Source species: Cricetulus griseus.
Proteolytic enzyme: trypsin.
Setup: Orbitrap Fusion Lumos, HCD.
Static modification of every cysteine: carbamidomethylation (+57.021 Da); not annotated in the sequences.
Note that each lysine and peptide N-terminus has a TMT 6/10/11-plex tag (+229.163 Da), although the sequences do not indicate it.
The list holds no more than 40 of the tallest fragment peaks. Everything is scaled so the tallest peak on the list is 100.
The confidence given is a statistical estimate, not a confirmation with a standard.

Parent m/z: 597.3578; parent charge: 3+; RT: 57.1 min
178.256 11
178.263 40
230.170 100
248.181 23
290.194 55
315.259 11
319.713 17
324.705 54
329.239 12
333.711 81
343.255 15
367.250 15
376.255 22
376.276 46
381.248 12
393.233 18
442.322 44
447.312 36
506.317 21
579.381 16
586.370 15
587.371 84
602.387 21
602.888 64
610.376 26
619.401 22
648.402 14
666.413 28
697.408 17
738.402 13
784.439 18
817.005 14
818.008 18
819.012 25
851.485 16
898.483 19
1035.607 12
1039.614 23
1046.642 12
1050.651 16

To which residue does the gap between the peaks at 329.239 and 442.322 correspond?
Spacing 113.083 -> leucine or isoleucine (L/I), residue mass 113.084.

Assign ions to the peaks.
y1 (376.276), y2 (447.312), y3 (610.376), y4 (697.408), y5 (784.439), y6 (898.483), b1 (329.239), b2 (442.322), b3 (579.381), b3²⁺ (290.194), b4 (666.413), b4²⁺ (333.711), b4-H2O (648.402), b4-H2O²⁺ (324.705), b5-H2O²⁺ (381.248), tag ion (230.170)

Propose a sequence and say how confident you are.
1. VIHSILNSSYAK	0.99